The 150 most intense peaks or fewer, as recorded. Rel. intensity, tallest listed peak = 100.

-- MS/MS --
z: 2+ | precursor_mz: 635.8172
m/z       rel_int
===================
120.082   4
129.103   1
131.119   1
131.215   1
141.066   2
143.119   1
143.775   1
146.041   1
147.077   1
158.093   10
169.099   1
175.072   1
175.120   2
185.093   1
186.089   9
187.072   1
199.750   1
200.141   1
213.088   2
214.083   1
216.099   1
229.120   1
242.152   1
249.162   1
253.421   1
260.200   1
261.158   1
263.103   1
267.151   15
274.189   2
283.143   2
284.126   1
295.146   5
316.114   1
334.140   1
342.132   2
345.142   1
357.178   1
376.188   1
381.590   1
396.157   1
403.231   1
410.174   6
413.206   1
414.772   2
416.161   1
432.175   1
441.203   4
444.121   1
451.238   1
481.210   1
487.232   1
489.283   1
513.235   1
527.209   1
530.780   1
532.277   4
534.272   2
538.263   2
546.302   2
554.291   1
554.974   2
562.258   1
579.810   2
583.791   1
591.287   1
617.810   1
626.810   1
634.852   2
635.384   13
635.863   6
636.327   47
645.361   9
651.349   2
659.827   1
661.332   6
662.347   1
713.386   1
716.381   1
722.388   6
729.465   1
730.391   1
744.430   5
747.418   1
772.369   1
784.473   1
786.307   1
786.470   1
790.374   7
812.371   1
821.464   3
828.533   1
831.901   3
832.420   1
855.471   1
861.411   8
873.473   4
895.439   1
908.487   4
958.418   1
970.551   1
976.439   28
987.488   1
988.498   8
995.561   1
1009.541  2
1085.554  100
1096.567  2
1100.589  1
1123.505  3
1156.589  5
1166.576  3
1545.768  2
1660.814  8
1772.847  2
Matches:
- SSSTSVALSFER [90%]
PTMs: none; Precursor error: -0.2 ppm; Cleavages seen: 9 of 11; Measured neutral mass: 1269.620 Da; Residues whose order the peaks leave open: F10-E11
What each peak is: y1-NH3 158.093, y6 722.388, Imm-F 120.082, y8 908.487, y11-NH3 1166.576, y7 821.464, y5 651.349, y4 538.263, y1 175.120, y10 1096.567, y9 1009.541, precursor-H2O(2+) 626.810, b4-H2O 345.142, y11-NH3(2+) 583.791, b2 175.072, b5-H2O 432.175, a2 147.077, y3 451.238

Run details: The analysed material came from Diplonema papillatum. Experimental condition: strain: ATCC 50162; material: cells; medium: ocean salt medium with 1% horse serum and 0.04% yeast extract; time: late exponential phase. Digested with trypsin. Acquired on LTQ Orbitrap Elite. Note that fragments of known charge are reported as if singly charged.